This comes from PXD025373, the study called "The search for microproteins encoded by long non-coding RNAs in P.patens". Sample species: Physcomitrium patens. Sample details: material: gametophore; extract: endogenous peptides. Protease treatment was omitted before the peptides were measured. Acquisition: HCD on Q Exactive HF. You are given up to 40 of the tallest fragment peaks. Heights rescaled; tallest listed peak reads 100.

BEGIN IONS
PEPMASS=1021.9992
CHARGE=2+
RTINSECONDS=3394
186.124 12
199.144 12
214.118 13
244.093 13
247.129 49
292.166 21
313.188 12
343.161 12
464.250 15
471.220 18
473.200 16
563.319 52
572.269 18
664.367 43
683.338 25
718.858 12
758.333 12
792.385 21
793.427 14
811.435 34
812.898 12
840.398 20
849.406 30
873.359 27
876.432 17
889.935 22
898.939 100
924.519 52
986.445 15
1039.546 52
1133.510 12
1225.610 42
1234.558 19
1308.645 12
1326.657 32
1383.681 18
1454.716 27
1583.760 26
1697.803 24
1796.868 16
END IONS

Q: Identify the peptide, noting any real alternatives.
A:
1. ATYKVTFLDGETGAENVVE (99%)

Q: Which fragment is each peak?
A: 898.939 = b17++ | 1039.546 = b9+ | 924.519 = b8+ | 563.319 = b5+ | 247.129 = y2+ | 664.367 = b6+ | 1225.610 = b11+ | 811.435 = b7+ | 1326.657 = b12+ | 849.406 = b16++ | 1454.716 = b14+ | 1583.760 = b15+ | 683.338 = b13-H2O++ | 1697.803 = b16+ | 889.935 = b17-H2O++ | 292.166 = internal YK | 792.385 = b15++ | 840.398 = b16-H2O++ | 1383.681 = b13+ | 1796.868 = b17+ | 464.250 = b4+ | 986.445 = y10-H2O+ | 793.427 = b7-H2O+ | 214.118 = internal NV | 244.093 = internal EN | 313.188 = internal NVV | 186.124 = internal NV-CO | 199.144 = internal VV | 343.161 = internal ENV | 1308.645 = b12-H2O+ | 718.858 = b14-H2O++

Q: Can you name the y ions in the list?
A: y2.